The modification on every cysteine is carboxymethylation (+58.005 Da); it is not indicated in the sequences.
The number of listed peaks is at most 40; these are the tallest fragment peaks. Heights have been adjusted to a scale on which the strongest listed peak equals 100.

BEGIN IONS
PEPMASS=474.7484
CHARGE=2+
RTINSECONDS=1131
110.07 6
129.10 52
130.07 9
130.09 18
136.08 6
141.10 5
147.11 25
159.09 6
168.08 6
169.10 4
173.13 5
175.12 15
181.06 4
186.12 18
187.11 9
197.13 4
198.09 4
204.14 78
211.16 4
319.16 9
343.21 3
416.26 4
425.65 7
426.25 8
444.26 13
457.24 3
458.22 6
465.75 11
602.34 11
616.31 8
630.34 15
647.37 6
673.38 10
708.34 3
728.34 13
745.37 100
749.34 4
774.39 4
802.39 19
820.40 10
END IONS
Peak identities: 147.11 y1 +K, 204.14 y2 +G, 319.16 y3 +D, 343.21 b3 +RVS, 444.26 b4 +T, 630.34 b5 +W, 745.37 b6 +D, 802.39 b7 +G, 129.10 y1-H2O, 130.09 y1-NH3, 186.12 y2-H2O, 187.11 y2-NH3, 426.25 b4-H2O, 728.34 b6-NH3, 416.26 a4, 602.34 a5, 774.39 a7, 465.75 prec-H2O 2+, 159.09 immonium W
Best match: RVSTWDGK
Conf.: 99%
Not ruled out: none
Modified residues: none
Precursor error: -0.2 ppm
Explained intensity: 77%
Bond coverage: 5 of 7
Protein's organism: Mus musculus
Residues whose order the peaks leave open: R1-S3

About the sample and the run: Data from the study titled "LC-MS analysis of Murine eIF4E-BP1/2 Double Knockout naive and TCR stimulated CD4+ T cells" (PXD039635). The origin of the sample is Mus musculus. The sample: material: CD4+ T cells. The proteins underwent trypsin digestion. The experiment used Orbitrap Fusion as its mass spectrometer.